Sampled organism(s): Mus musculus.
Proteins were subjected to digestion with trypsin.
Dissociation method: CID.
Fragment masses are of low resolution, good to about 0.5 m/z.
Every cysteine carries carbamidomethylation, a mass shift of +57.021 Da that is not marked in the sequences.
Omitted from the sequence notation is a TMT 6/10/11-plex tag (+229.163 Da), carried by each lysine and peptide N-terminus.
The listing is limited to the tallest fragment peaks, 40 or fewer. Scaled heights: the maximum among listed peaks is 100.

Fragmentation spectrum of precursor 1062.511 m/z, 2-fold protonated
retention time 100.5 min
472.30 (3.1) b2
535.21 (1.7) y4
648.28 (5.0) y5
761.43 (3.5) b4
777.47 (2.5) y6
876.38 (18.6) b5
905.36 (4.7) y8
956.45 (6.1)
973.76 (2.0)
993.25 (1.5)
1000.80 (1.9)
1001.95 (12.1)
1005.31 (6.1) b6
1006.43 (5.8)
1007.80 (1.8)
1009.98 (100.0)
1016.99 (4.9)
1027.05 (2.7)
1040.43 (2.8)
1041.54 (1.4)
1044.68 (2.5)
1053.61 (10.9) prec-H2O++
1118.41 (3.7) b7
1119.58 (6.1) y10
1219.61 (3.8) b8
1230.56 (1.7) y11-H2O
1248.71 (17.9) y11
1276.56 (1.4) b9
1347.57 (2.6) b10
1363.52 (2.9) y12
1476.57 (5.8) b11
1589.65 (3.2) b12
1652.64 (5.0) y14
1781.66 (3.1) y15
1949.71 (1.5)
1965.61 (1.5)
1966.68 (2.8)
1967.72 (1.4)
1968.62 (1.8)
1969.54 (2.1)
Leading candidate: LECEDELTGAEISCLR
Match confidence: secure, 99%
Modified residues: only the fixed ones | Explained intensity: 42% | Cleavages seen: 11 of 15 | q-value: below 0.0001 | Species: Mus musculus | Measured neutral mass: 2123.007 Da